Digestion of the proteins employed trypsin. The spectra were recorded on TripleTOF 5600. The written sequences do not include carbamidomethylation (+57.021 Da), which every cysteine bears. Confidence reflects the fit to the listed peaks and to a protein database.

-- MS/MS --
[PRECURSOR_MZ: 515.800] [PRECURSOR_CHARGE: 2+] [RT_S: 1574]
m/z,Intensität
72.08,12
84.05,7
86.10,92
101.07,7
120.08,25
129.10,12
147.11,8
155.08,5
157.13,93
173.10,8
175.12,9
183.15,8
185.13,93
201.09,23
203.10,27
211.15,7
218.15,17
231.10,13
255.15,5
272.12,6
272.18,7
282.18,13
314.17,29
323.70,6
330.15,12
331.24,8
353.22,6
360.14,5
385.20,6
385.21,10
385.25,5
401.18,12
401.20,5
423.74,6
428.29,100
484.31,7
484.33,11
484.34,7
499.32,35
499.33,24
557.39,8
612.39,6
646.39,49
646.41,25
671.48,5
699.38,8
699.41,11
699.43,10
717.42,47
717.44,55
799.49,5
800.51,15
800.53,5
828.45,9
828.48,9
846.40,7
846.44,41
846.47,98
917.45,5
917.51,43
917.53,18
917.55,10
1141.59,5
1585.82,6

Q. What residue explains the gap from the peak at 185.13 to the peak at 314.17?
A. Here the gap is 129.04, a match for glutamate (E) with its residue mass of 129.04.

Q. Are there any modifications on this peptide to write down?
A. No.

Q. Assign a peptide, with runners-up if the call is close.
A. LAEAFAPLAK 0.99

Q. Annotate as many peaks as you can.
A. 84.05: Imm-E-18, 86.10: Imm-L/I, 129.10: y1-18, 147.11: y1, 157.13: a2, 185.13: b2, 201.09: int. AE, 218.15: y2, 272.12: int. AEA, 282.18: int. APL, 314.17: b3, 323.70: y6(2+), 331.24: y3, 353.22: int. APLA, 385.21: b4, 423.74: y8(2+), 428.29: y4, 499.32: y5, 646.39: y6, 717.44: y7, 828.48: y8-18, 846.47: y8, 917.51: y9

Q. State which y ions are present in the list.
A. y1, y2, y3, y4, y5, y6, y7, y8 and y9.